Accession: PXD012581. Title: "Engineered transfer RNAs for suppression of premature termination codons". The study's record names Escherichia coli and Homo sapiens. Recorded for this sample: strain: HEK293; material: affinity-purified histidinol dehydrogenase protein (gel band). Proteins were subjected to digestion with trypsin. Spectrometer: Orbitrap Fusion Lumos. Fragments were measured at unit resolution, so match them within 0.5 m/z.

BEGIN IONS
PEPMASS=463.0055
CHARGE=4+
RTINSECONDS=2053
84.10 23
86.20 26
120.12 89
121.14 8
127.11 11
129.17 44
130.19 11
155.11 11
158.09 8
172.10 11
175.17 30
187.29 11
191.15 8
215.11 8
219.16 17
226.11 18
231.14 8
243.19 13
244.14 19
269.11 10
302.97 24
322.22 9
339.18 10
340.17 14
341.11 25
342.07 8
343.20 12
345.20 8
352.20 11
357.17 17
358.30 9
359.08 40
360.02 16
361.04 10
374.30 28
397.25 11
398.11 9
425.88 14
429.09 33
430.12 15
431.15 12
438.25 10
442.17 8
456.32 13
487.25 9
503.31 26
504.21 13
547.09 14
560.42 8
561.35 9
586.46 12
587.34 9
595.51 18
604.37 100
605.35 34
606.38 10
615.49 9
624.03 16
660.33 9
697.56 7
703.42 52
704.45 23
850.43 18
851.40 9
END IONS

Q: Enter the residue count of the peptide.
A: Number of residues: 17.

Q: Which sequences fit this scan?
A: VDKIFGPGNAFVTEAKR (very strong)

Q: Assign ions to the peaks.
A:
604.37  y5
120.12  F immonium
703.42  y6
605.35  y5 M+1
175.17  y1
374.30  y3
503.31  y4
86.20  L/I immonium
704.45  y6 M+1
595.51  y11++
850.43  y7
624.03  y12++
425.88  y7++
547.09  y10++
456.32  b4
343.20  b3
352.20  y6++
172.10  b3++
438.25  b4-H2O
851.40  y7 M+1
660.33  b6
215.11  b2
158.09  y1-NH3
697.56  y13++

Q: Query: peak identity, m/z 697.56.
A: The signal at m/z 697.56 corresponds to y13++, namely the last 13 residues (FGPGNAFVTEAKR), charge 2+.

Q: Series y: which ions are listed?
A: y1, y3, y4, y5, y6, y7, y10, y11, y12 and y13.

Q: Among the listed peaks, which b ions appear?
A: b2, b3, b4 and b6.